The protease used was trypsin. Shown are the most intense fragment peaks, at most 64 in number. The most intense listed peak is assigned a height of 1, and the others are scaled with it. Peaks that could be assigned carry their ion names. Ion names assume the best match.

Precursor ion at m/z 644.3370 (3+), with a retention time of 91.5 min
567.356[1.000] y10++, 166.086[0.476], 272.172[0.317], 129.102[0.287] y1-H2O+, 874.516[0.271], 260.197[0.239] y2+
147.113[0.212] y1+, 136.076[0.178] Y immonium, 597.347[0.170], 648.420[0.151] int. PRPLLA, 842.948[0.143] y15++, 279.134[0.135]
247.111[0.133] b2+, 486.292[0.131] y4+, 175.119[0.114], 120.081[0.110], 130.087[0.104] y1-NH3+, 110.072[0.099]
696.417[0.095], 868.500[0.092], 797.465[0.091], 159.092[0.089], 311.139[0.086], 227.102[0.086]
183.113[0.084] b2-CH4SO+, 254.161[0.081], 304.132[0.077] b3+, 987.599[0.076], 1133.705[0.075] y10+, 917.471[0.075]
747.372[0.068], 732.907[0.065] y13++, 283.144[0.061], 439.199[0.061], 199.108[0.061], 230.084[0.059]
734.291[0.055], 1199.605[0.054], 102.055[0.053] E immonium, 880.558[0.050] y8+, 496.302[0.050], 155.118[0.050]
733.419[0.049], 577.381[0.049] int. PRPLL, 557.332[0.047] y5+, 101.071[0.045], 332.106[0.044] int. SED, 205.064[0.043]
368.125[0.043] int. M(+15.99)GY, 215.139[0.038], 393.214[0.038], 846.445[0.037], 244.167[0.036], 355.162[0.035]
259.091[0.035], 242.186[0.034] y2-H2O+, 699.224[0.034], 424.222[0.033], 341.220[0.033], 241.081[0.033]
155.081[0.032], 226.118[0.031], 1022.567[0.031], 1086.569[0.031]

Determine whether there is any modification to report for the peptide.
Yes, this peptide carries oxidation on M2.

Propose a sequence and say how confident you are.
VM(+15.99)GYSEDPRPLLAPELK (firm, 99%)

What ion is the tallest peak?
The signal at m/z 567.356 is annotated y10++: the last 10 residues (PRPLLAPELK), charge 2+.

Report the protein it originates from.
Barttin (Bsnd, Q8VIM4), residues 118 to 134.